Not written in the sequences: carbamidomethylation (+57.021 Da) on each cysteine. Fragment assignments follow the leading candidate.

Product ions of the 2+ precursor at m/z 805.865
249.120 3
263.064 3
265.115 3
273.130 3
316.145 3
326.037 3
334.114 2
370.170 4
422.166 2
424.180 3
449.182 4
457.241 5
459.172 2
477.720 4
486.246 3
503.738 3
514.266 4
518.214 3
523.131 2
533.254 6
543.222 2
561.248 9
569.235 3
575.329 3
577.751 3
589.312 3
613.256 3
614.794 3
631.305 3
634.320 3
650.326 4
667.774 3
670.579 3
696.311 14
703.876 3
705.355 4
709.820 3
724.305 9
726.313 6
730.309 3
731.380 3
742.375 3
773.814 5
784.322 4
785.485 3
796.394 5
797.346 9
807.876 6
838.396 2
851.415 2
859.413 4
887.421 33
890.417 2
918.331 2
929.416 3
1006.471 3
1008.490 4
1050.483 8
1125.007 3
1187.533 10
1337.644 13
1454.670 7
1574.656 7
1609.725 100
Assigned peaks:
249.120	a2
424.180	b3
457.241	y4-NH3
561.248	b4
569.235	b9 2+
613.256	PNSDQA internal
696.311	a5
724.305	b5
797.346	prec-NH3 2+
887.421	y8
1050.483	y9
1187.533	y10
Peptide matches:
1) FEFHYPNSDQAQK (prob. 0.90)
Chemical formula: C73H99N19O23 | Bonds covered: 4 of 12 | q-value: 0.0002 | Order not shown by the fragments: F1-F3, P6-D9, Q10-K13

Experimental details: The sample was taken from Mus musculus. The sample: material: sperm from caudal epididymis; time: 8 weeks old; multiplexed genotypes: Tmem232 knockout and wild type. Protein digestion was performed with trypsin. MS instrument: timsTOF Pro. Multiply charged fragments may be listed at their singly charged m/z, since the data were charge-deconvoluted.